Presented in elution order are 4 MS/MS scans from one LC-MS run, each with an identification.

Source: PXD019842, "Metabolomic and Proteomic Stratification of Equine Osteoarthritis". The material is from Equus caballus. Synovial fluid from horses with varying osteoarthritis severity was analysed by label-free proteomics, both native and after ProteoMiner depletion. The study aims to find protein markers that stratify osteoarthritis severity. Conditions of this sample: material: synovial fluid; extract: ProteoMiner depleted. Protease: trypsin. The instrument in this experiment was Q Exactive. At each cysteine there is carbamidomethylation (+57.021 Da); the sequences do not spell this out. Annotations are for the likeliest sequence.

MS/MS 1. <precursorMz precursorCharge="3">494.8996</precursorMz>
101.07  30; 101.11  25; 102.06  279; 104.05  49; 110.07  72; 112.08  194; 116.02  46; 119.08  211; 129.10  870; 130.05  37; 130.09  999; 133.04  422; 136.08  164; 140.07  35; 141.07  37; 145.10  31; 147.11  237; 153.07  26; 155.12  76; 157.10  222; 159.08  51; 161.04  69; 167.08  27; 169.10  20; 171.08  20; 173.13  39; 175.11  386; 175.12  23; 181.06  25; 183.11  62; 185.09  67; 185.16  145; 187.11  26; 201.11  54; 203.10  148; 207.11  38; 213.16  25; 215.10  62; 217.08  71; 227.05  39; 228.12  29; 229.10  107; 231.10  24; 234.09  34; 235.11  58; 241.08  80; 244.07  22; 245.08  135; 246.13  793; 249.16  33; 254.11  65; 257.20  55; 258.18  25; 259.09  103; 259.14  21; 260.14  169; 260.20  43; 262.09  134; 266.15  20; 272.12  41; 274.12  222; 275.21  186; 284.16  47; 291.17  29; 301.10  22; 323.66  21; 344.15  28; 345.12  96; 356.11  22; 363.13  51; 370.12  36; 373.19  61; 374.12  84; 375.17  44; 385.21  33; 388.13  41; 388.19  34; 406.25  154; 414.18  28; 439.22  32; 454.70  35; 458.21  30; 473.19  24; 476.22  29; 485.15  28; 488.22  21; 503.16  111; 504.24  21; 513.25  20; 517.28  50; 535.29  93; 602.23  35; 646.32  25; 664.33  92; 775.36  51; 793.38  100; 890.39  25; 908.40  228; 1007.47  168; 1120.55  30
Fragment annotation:
y1 +K: 147.11
y2 +K: 275.21
y3 +M: 406.25
y4 +E: 535.29
y5 +E: 664.33
y6 +E: 793.38
y7 +D: 908.40
y7²⁺: 454.70
y8 +V: 1007.47
y8²⁺: 504.24
y9 +L: 1120.55
b2 +TT: 203.10
b3 +C: 363.13
b4 +L: 476.22
y1-H2O: 129.10
y1-NH3: 130.09
y2-H2O: 257.20
y2-NH3: 258.18
y4-H2O: 517.28
y4-H2O²⁺: 259.14
y5-H2O: 646.32
y5-H2O²⁺: 323.66
y6-H2O: 775.36
y6-H2O²⁺: 388.19
y7-H2O: 890.39
b2-H2O: 185.09
b3-H2O: 345.12
b4-H2O: 458.21
a2: 175.11
internal-VDE: 344.15
internal-DEE-H2O: 356.11
internal-EEE-H2O: 370.12
internal-CLV: 373.19
internal-DEE: 374.12
internal-TCL: 375.17
internal-EEE: 388.13
internal-VDEE: 473.19
internal-CLVD: 488.22
internal-DEEE: 503.16
immonium K: 101.11
immonium E: 102.06
immonium M: 104.05
immonium C(cam): 133.04
Sequences that fit:
1) TTCLVDEEEMKK, 0.99
Mass error: +1.9 ppm; Explained intensity: 56%; Backbone bonds with an ion: 10 of 11; Measured neutral mass: 1481.677 Da

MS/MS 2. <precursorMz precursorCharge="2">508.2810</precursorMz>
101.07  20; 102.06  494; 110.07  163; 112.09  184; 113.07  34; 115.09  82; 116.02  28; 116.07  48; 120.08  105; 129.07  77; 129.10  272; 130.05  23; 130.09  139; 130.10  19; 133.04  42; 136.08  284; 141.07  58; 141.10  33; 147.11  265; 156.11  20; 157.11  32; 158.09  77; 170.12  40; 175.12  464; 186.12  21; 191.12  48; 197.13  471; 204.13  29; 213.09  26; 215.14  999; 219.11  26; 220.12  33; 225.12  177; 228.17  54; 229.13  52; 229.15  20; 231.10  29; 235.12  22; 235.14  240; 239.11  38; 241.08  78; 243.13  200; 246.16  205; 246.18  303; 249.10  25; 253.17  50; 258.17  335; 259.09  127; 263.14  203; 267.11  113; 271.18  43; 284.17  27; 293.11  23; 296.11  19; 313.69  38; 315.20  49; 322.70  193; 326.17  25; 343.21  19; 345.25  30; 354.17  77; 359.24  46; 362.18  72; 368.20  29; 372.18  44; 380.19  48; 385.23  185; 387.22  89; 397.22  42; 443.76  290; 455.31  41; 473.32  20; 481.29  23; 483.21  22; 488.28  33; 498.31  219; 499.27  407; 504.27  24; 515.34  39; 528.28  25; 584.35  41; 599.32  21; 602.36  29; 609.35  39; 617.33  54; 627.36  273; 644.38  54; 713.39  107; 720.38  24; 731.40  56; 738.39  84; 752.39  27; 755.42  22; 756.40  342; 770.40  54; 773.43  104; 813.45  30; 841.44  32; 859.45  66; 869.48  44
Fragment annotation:
y1 +R: 175.12
y2 +A: 246.16
y4 +LR: 515.34
y4²⁺: 258.17
y5 +E: 644.38
y5²⁺: 322.70
y6 +E: 773.43
y6²⁺: 387.22
y7²⁺ +L: 443.76
b2 +EL: 243.13
b3 +E: 372.18
b6 +ELR: 770.40
b7 +A: 841.44
y1-H2O: 157.11
y1-NH3: 158.09
y2-NH3: 229.13
y3-NH3: 385.23
y4-NH3: 498.31
y5-NH3: 627.36
y5-H2O²⁺: 313.69
y6-H2O: 755.42
y6-NH3: 756.40
y7-NH3: 869.48
b2-H2O: 225.12
b3-H2O: 354.17
b4-H2O: 483.21
b6-H2O: 752.39
a1: 102.06
a2: 215.14
a7: 813.45
prec-H2O²⁺: 499.27
internal-EE-CO: 231.10
internal-EE-H2O: 241.08
internal-EE: 259.09
internal-EELR: 528.28
immonium R-NH3: 112.09
Sequences that fit:
1) ELEELRAR, 0.99
Mass error: +1.6 ppm; Explained intensity: 57%; Backbone bonds with an ion: 6 of 7; Measured neutral mass: 1014.547 Da

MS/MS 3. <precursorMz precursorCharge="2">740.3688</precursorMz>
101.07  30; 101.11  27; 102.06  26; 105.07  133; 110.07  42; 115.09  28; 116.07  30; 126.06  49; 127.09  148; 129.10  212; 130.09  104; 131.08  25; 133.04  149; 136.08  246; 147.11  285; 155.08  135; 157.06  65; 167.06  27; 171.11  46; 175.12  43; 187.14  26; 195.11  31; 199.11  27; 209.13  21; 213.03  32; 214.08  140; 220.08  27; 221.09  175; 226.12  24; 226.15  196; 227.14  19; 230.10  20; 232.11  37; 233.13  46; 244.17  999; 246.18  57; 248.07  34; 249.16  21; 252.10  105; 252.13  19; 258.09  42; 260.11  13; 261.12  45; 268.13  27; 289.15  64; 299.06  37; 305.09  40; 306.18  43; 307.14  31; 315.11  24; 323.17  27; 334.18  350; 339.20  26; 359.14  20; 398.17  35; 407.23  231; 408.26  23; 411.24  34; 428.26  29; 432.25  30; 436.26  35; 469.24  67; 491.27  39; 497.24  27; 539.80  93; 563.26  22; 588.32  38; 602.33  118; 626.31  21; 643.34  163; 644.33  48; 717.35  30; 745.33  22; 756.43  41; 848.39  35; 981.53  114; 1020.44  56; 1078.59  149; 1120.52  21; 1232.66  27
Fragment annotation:
y1 +K: 147.11
y2 +V: 246.18
y4 +GE: 432.25
y6 +PN: 643.34
y7 +L: 756.43
y9 +PQ: 981.53
y9²⁺: 491.27
y10 +P: 1078.59
y10²⁺: 539.80
y11²⁺ +P: 588.32
y12 +G: 1232.66
b2 +SC: 248.07
b3 +G: 305.09
y1-H2O: 129.10
y1-NH3: 130.09
y6-NH3: 626.31
a2: 220.08
internal-GPP: 252.13
internal-CGP: 315.11
internal-PPQ: 323.17
internal-PQL: 339.20
internal-PNGE: 398.17
internal-PPQL: 436.26
internal-PNGEV: 497.24
immonium Q: 101.07
immonium K: 101.11
immonium E: 102.06
immonium C(cam): 133.04
Sequences that fit:
1) SCGPPPQLPNGEVK, 0.99
Mass error: +2.9 ppm; Explained intensity: 30%; Backbone bonds with an ion: 9 of 13; Measured neutral mass: 1478.723 Da

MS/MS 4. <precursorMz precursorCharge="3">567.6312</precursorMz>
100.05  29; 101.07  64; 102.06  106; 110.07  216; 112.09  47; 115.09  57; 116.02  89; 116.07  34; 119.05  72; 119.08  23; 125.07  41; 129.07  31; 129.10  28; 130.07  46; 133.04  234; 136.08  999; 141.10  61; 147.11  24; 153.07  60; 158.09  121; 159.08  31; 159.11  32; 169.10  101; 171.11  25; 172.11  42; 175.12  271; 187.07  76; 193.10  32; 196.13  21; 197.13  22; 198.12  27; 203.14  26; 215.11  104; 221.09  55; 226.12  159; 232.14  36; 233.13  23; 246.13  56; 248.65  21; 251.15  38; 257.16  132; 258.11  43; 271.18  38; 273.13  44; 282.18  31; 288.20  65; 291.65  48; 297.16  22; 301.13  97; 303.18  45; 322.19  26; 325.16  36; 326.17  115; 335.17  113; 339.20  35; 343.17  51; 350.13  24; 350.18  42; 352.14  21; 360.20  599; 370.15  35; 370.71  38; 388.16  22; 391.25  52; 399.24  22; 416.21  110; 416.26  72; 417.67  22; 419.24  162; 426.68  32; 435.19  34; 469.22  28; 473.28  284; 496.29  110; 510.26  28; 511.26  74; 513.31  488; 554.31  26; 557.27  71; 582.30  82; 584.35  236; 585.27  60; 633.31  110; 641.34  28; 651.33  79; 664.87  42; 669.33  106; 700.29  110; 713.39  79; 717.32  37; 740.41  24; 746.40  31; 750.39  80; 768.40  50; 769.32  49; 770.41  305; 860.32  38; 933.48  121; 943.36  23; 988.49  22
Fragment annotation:
y1 +R: 175.12
y2 +I: 288.20
y3 +Q: 416.26
y4 +P: 513.31
y4²⁺: 257.16
y5 +A: 584.35
y6 +E: 713.39
y7 +G: 770.41
y8 +Y: 933.48
b2 +PA: 169.10
b3 +I: 282.18
b4 +H: 419.24
b5 +Y: 582.30
b5²⁺: 291.65
b6 +S: 669.33
b6²⁺: 335.17
b7 +V: 768.40
b9 +YG: 988.49
y1-NH3: 158.09
y2-NH3: 271.18
y3-NH3: 399.24
y4-NH3: 496.29
y4-NH3²⁺: 248.65
y11-NH3²⁺: 633.31
b6-H2O: 651.33
b6-H2O²⁺: 326.17
b7-H2O: 750.39
a2: 141.10
a4: 391.25
a5: 554.31
a6: 641.34
a7: 740.41
internal-GE-CO: 159.08
internal-GE: 187.07
internal-YG-CO: 193.10
internal-PQ-CO: 198.12
internal-YG: 221.09
internal-PQ: 226.12
internal-IH: 251.15
internal-GEA: 258.11
internal-HY-CO: 273.13
internal-APQ: 297.16
internal-HY: 301.13
internal-AIH: 322.19
internal-PQI: 339.20
internal-YGE: 350.13
internal-HYS-H2O: 370.15
internal-HYS: 388.16
immonium Q: 101.07
immonium E: 102.06
immonium H: 110.07
immonium R-NH3: 112.09
immonium Y: 136.08
Sequences that fit:
1) PAIHYSVYGEAPQIR, 0.90
Mass error: +2.1 ppm; Explained intensity: 65%; Backbone bonds with an ion: 13 of 14; Measured neutral mass: 1699.872 Da